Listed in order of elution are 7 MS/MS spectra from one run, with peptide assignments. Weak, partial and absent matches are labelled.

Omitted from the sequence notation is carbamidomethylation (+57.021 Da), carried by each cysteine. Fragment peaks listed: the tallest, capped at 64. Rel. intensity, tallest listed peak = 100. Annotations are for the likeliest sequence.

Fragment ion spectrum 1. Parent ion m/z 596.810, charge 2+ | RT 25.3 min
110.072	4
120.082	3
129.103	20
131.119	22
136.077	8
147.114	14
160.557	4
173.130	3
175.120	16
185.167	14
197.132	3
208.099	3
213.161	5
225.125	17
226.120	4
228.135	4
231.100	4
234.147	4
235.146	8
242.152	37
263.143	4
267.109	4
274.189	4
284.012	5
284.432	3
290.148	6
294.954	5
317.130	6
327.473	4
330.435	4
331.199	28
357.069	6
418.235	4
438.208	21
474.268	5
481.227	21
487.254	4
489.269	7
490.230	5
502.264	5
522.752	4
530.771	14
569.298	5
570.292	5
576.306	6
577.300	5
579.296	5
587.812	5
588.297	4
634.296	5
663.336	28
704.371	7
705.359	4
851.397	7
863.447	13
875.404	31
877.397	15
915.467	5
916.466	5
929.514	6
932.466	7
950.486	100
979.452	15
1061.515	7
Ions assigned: y1+ (147.114); y2+ (234.147); y3+ (331.199); y4+ (418.235); y5+ (489.269); y6+ (576.306); y7+ (663.336); y9+ (863.447); y10+ (950.486); b2+ (242.152); y1-H2O+ (129.103); y10-H2O+ (932.466); y11-NH3+ (1061.515); y11-H2O++ (530.771); b2-NH3+ (225.125); precursor-NH3++ (587.812)
Call: IQSSLSSASPSK as its M+1 isotope
Confidence: probable
Modified residues: none | Molecular formula: C49H86N14O20

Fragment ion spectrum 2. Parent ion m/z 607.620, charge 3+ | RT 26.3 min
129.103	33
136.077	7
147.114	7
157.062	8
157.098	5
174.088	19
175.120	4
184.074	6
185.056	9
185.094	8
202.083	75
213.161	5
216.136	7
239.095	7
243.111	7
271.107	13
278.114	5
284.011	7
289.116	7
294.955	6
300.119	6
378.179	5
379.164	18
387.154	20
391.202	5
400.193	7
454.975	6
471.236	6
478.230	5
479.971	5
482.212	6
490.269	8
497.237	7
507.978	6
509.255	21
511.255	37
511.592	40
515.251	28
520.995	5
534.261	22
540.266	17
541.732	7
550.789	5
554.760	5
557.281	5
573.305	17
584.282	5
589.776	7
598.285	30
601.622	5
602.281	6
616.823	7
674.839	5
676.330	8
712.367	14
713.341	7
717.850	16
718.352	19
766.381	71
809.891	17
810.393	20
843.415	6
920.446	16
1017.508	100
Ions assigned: y1+ (147.114); y6+ (676.330); y8+ (920.446); y9+ (1017.508); y9++ (509.255); y10++ (573.305); y11++ (616.823); y13++ (717.850); y14++ (766.381); y14+++ (511.255); y15++ (809.891); y15+++ (540.266); b2+ (202.083); b3+ (289.116); y1-H2O+ (129.103); b2-H2O+ (184.074); b2-NH3+ (185.056); b3-H2O+ (271.107); a2+ (174.088); precursor-NH3+++ (601.622); int SP-CO (157.098); int SP (185.094); int SK (216.136); int PSD (300.119); int SPSD (387.154); int PSDSK (515.251); y14+++ isotope (511.592); y13++ isotope (718.352); y15++ isotope (810.393)
Call: NSSPSDSKPPFSQGQEK as its M+1 isotope
Confidence: probable
Modified residues: none | Molecular formula: C76H118N22O30

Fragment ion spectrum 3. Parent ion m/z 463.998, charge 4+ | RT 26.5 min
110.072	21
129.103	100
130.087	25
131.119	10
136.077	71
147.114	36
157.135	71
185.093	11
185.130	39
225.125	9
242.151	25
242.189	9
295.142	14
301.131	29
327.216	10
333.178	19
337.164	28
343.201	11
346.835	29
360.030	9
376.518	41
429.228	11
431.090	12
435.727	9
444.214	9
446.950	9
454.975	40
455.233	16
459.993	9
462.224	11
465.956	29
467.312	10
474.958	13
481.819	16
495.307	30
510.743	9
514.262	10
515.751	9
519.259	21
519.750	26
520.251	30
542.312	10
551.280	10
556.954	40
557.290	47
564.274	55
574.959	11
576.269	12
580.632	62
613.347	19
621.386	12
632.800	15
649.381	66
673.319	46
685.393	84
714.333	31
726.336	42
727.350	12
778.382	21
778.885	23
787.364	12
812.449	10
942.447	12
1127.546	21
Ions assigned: y1+ (147.114); y3+ (333.178); y4+ (462.224); y5+ (576.269); y6+ (673.319); y6++ (337.164); y7+ (787.364); y9++ (515.751); y10+ (1127.546); y10++ (564.274); y10+++ (376.518); y11++ (632.800); y12++ (714.333); y13++ (778.382); y13+++ (519.259); y14+++ (556.954); y15+++ (580.632); y15++++ (435.727); b2+ (185.130); y1-H2O+ (129.103); y1-NH3+ (130.087); y4-H2O+ (444.214); a2+ (157.135); int LK (242.189); int YH (301.131); int KYH (429.228); int LKYH (542.312); imm. H (110.072); imm. Y (136.077); y14+++ isotope (557.290); y13++ isotope (778.885)
Call: LALKYHPDKNPNEGEK
Confidence: secure
Modified residues: none | Molecular formula: C82H129N23O26

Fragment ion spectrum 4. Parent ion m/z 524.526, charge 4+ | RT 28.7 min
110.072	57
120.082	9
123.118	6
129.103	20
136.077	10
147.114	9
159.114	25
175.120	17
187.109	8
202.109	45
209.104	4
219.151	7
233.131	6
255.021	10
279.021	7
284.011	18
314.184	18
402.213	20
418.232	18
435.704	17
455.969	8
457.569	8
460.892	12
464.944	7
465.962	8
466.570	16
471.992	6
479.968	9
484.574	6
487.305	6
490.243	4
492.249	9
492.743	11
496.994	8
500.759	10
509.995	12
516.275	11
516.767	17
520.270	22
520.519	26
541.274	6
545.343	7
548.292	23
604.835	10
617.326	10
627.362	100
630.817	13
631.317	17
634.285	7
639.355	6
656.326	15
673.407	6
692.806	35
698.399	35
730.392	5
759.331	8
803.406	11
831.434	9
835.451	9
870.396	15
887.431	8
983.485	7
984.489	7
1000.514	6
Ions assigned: y1+ (175.120); y5+ (627.362); y5++ (314.184); y6+ (698.399); y7+ (835.451); y7++ (418.232); y9++ (548.292); y10++ (604.835); b8+ (887.431); b9+ (1000.514); b9++ (500.759); b11++ (630.817); b12+++ (466.570); b13+++ (490.243); b8-NH3+ (870.396); b8-NH3++ (435.704); b9-NH3+ (983.485); b9-NH3++ (492.249); precursor-NH3++++ (520.270); int HA (209.104); imm. H (110.072); imm. Y (136.077); precursor-NH3++++ isotope (520.519); b11++ isotope (631.317); b9-NH3+ isotope (984.489)
Call: KTRAEEGDIPYHAPQQVR
Confidence: probable
Modified residues: none | Molecular formula: C90H143N29O29

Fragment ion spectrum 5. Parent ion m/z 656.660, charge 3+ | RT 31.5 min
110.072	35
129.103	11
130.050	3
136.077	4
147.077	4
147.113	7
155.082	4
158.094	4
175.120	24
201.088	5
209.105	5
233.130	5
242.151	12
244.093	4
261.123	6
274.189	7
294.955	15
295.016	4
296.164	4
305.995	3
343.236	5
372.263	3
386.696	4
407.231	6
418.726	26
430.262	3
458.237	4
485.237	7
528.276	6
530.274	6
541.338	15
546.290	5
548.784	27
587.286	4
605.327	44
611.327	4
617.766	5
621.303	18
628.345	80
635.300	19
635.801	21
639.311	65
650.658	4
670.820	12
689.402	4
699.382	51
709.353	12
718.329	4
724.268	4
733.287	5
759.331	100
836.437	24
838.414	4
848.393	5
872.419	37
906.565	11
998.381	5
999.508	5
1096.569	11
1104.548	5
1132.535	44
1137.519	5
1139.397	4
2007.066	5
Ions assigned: y1+ (175.120); y2+ (274.189); y5+ (628.345); y6+ (699.382); y7+ (836.437); y7++ (418.726); y8+ (999.508); y9+ (1096.569); y9++ (548.784); y10++ (605.327); b4+ (458.237); b5+ (587.286); b7+ (759.331); b8+ (872.419); b9++ (485.237); b10+ (1132.535); b11++ (635.300); b12++ (670.820); y1-NH3+ (158.094); precursor-H2O+++ (650.658); int AE (201.088); int HA (209.105); int PY-CO (233.130); int PY (261.123); imm. H (110.072); imm. Y (136.077); b11++ isotope (635.801)
Call: TRAEEGDIPYHAPQQ(+0.98)VR
Confidence: favoured
Other candidates: TRAEEGDIPYHAPQ(+0.98)QVR - outside chance

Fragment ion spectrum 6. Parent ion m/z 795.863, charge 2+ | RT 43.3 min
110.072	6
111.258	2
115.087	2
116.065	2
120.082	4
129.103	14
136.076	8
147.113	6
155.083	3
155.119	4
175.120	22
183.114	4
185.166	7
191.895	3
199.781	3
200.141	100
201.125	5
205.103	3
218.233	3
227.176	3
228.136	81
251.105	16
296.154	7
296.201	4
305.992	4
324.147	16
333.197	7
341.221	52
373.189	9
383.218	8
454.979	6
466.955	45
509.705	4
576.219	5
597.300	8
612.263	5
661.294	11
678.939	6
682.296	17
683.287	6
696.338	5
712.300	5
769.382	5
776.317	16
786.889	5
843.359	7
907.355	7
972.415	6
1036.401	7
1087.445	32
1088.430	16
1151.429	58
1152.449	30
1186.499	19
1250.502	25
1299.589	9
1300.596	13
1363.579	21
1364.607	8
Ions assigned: y1+ (175.120); y3+ (383.218); y5+ (661.294); y6+ (776.317); y7+ (907.355); y8+ (1036.401); y9+ (1151.429); y9++ (576.219); y10+ (1250.502); y11+ (1363.579); y11++ (682.296); b2+ (228.136); b3+ (341.221); y7-CH4SO+ (843.359); y8-H2O++ (509.705); y10-CH4SO+ (1186.499); y11-CH4SO+ (1299.589); a2+ (200.141); int IL (227.176); imm. H (110.072); y11-CH4SO+ isotope (1300.596)
Call: NILVDEMDMM(+15.99)HAR
Confidence: uncertain
Other candidates: NILVDEMDM(+15.99)MHAR - uncertain

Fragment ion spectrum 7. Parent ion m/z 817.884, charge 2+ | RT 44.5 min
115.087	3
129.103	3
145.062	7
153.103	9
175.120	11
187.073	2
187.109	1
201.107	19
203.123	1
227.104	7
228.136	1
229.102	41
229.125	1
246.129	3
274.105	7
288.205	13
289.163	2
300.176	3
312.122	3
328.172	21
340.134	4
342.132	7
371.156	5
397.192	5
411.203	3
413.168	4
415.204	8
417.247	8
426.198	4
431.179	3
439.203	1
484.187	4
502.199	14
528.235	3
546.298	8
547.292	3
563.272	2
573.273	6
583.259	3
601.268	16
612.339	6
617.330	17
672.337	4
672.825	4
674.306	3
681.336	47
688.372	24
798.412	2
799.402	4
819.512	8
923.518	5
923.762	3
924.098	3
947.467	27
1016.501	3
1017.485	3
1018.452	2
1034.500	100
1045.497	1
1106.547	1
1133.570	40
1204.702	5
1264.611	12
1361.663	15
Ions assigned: y1+ (175.120); y2+ (288.205); y3+ (417.247); y5+ (617.330); y6+ (688.372); y8+ (947.467); y9+ (1034.500); y10+ (1133.570); y11+ (1264.611); y12+ (1361.663); y12++ (681.336); b2+ (145.062); b3+ (274.105); b4+ (371.156); b5+ (502.199); b6+ (601.268); y7-H2O+ (798.412); y7-NH3+ (799.402); y12-H2O++ (672.337); y12-NH3++ (672.825); b5-H2O+ (484.187); b6-H2O+ (583.259); a6+ (573.273); int GE (187.073); int VS (187.109); int PM-CO (201.107); int EP (227.104); int PM (229.102); int PMV (328.172); int PMVS (415.204); int PMVSMQ (674.306)
Call: SGEPMVSMQAAEEIR
Confidence: secure
Modified residues: none | Molecular formula: C66H111N19O25S2

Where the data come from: The analysed material came from Homo sapiens. Protease used: trypsin. Fragmentation was carried out by HCD.